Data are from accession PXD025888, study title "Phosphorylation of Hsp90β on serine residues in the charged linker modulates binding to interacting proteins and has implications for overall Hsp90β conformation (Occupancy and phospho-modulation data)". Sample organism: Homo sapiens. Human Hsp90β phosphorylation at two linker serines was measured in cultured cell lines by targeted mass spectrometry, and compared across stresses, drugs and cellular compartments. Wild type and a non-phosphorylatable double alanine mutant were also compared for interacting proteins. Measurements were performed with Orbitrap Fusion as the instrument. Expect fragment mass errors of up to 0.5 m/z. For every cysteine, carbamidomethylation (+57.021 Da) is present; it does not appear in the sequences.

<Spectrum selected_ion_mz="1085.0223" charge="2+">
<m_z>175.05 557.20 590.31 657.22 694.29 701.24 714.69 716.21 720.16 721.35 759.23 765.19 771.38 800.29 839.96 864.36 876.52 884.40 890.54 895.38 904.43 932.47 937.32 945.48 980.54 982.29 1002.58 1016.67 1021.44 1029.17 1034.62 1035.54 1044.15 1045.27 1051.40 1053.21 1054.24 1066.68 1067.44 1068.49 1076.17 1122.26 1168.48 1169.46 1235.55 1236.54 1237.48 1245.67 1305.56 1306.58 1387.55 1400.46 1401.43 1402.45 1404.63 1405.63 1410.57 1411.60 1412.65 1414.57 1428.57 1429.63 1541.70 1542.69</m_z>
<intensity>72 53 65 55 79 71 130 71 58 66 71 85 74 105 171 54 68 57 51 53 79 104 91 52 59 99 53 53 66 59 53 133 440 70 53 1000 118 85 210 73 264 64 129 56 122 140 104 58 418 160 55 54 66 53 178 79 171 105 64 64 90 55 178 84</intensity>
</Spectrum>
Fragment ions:
175.05,y1 +R
904.43,y9
1067.44,y10 +Y
1168.48,y11 +T
1305.56,y12 +H
1404.63,y13 +V
1541.70,y14 +H
771.38,y14(2+)
839.96,y15(2+) +H
890.54,y16(2+) +T
765.19,b6
864.36,b7 +V
716.21,y7-18
1387.55,y13-17
1076.17,prec-18(2+)
1068.49,y10 M+1
1169.46,y11 M+1
1306.58,y12 M+1
1405.63,y13 M+1
1542.69,y14 M+1
Best hit: ELM[+15.9949]THHVHTYGLIMGGSNR
Conf.: near certain
Competing matches: -
PTMs: oxidation on M3
Elemental formula: C92H145N29O28S2
Precursor mass error: +2.1 ppm
Backbone bonds with an ion: 9 of 18
From protein: ATP-dependent RNA helicase DDX18 (DDX18, Q9NVP1)
Location: 273-291